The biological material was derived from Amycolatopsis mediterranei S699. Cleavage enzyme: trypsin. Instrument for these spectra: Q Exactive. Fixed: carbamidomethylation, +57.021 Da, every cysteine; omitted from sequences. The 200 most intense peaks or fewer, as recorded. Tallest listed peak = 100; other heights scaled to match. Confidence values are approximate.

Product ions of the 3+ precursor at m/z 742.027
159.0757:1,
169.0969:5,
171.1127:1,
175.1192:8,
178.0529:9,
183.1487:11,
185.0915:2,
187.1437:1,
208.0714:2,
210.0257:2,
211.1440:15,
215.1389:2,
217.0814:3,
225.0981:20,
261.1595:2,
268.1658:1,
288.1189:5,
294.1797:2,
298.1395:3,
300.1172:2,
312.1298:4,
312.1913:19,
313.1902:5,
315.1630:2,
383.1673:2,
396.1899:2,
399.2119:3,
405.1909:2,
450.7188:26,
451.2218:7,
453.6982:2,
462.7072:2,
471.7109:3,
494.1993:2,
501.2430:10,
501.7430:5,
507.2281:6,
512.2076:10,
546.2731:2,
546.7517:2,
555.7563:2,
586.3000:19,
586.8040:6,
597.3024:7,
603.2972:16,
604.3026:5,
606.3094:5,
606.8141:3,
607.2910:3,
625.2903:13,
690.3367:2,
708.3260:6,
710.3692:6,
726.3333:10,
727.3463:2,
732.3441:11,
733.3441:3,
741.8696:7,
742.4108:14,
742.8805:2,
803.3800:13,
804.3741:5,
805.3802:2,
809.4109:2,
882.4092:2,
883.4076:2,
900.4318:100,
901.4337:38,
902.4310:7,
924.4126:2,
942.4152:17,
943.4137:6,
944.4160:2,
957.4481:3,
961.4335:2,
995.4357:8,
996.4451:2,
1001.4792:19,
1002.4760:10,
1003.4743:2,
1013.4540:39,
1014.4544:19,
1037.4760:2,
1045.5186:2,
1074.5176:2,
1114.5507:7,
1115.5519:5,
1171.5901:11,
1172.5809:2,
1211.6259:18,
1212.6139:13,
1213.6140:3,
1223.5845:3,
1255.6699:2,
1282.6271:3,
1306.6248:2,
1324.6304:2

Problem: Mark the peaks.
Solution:
159.08 int SA
169.10 int AP
175.12 y1
183.15 int PL-CO
187.14 int LT-CO
211.14 int PL
215.14 int LT
217.08 int TD
225.10 b2
288.12 int SAE
294.18 int PLT-H2O
298.14 int PAE
312.13 b3
312.19 int PLT
383.17 b4
399.21 y3
405.19 b8-H2O(2+)
450.72 y8(2+)
451.22 y8(2+) M+1
462.71 b9-H2O(2+)
471.71 b9(2+)
494.20 b5-H2O
501.24 y9(2+)
501.74 y9(2+) M+1
507.23 b10(2+)
512.21 b5
546.27 y4
546.75 b11-H2O(2+)
555.76 b11(2+)
597.30 y11-H2O(2+)
603.30 y5
604.30 y5 M+1
606.31 y11(2+)
606.81 y11(2+) M+1
607.29 b6-H2O
625.29 b6
690.34 y13-H2O(2+)
708.33 b7-H2O
726.33 b7
732.34 y6
733.34 y6 M+1
803.38 y7
882.41 y8-H2O
883.41 y8-NH3
900.43 y8
901.43 y8 M+1
902.43 y8 M+2
924.41 b9-H2O
942.42 b9
943.41 b9 M+1
944.42 b9 M+2
995.44 b10-H2O
996.45 b10-H2O M+1
1001.48 y9
1002.48 y9 M+1
1003.47 y9 M+2
1013.45 b10
1014.45 b10 M+1
1114.55 y10
1115.55 y10 M+1
1211.63 y11
1223.58 b12
1306.62 b13-H2O
1324.63 b13

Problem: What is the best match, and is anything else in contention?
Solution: SHSAELTTDAPLTPAEGFSHR [near certain, 99%]

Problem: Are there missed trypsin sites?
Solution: There are none.

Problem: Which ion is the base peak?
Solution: The annotation at m/z 900.4318 is y8, which stands for the last 8 residues (PAEGFSHR), charge 1+.